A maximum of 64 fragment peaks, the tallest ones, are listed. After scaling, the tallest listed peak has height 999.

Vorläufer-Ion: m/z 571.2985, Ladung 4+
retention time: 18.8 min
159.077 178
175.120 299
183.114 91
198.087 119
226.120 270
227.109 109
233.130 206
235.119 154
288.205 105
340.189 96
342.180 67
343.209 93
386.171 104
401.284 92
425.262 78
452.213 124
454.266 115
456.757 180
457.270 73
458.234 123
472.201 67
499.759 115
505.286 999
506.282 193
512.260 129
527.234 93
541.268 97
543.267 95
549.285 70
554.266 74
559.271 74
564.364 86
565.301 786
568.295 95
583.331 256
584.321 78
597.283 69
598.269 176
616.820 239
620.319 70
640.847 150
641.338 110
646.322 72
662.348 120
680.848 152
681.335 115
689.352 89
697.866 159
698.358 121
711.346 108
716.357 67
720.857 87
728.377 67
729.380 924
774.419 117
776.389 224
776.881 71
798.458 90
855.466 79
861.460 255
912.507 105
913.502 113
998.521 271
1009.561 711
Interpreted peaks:
m/z 175.120: y1 +R
m/z 288.205: y2 +L
m/z 425.262: y3 +H
m/z 774.419: y6 +SYV
m/z 861.460: y7 +S
m/z 998.521: y8 +H
m/z 499.759: y8++
m/z 568.295: y9++ +H
m/z 616.820: y10++ +P
m/z 680.848: y12++ +GA
m/z 729.380: y13++ +P
m/z 340.189: b3 +LPE
m/z 565.301: b5 +PQ
m/z 662.348: b6 +P
m/z 711.346: b13++
m/z 720.857: y13-NH3++
m/z 226.120: int PGA
m/z 452.213: int PEPQ
Best candidate: LPEPQPYPGAPHHSSYVHLR
How sure: 0.99
Theoretical neutral mass: 2281.1392 Da
Precursor error: +11.2 ppm
Share of listed intensity explained: 39%
Cleavages seen: 13 of 19
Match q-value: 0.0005
Organism: Homo sapiens

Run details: The sample under study is from Homo sapiens. Conditions of this sample: material: kidney biopsy, formalin-fixed paraffin-embedded; clinical group: focal segmental glomerulosclerosis (children). Protease used: trypsin. Which instrument and fragmentation? Q Exactive HF and HCD.